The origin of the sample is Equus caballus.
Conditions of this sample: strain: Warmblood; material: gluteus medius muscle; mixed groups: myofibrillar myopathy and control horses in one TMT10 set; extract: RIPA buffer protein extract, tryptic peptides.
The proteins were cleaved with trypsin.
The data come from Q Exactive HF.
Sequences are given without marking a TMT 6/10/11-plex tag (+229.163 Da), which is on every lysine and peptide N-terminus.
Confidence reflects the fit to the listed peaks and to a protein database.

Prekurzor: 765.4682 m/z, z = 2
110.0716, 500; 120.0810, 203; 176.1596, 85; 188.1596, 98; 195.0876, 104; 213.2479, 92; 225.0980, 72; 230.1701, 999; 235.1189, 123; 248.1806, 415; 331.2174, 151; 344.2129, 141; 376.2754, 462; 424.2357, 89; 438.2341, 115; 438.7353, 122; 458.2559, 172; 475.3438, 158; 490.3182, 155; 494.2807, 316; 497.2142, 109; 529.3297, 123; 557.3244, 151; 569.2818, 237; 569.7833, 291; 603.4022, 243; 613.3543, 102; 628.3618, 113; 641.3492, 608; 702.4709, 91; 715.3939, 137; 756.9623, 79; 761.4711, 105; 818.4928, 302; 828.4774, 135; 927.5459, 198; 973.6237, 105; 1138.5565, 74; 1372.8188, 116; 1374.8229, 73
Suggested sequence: NNVASLVINK [99%]
Modified residues: only the fixed ones
Chemical formula: C62[13C]8H122N16[15N]2O19
Precursor mass error: -8.1 ppm
Matched intensity: 41%
Cleavages seen: 9 of 9
From protein: Titin (TTN, A0A5F5PKC5)
Order not fixed by the main ion series: none
Assigned peaks: 376.2754: y1, 490.3182: y2, 603.4022: y3, 702.4709: y4, 973.6237: y7, 344.2129: b1, 458.2559: b2, 557.3244: b3, 628.3618: b4, 715.3939: b5, 828.4774: b6, 927.5459: b7, 529.3297: a3, 756.9623: precursor-NH3^2, 230.1701: tag ion